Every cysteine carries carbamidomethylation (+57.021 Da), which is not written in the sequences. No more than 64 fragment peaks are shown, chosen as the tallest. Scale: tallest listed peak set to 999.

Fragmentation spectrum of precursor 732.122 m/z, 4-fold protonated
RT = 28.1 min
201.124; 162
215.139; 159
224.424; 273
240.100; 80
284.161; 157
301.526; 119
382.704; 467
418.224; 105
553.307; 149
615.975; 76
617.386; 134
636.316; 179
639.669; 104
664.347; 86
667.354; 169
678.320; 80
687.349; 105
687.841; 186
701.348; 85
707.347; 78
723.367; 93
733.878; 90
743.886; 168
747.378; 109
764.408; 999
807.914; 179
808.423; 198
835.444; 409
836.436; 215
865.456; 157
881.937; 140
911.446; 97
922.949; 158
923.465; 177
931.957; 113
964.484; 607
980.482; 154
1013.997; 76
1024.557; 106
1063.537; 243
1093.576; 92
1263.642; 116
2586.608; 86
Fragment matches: y(4) (553.31); y(5) (667.35); y(6) (764.41); y(6)++ (382.70); y(7) (835.44); y(7)++ (418.22); y(8) (964.48); y(9) (1063.54); b(2) (215.14); b(10) (1024.56); b(13)++ (687.35); b(14)++ (743.89); b(15)++ (807.91); b(17)++ (931.96); y(6)-NH3 (747.38); b(3)-H2O (284.16); b(17)-H2O++ (922.95); int(TV) (201.12)
Peptide candidates: {"ITSAGLKESHPHDIQM(+15.99)TVEAPNYSRK": 0.90}
PTMs: oxidation on M16 | Formula: C125H201N37O42S | Theoretical neutral mass: 2924.4451 Da | Bond coverage: 11 of 25 | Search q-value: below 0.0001 | Source protein: Inosine-5'-monophosphate dehydrogenase (guaB, A0ABY6IA49) | Protein positions: 474-499 | Organism: Streptomyces peucetius

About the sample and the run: Source species: Streptomyces peucetius subsp. caesius. Digestion protease: trypsin. Fragment spectra were generated by HCD and measured on Q Exactive HF.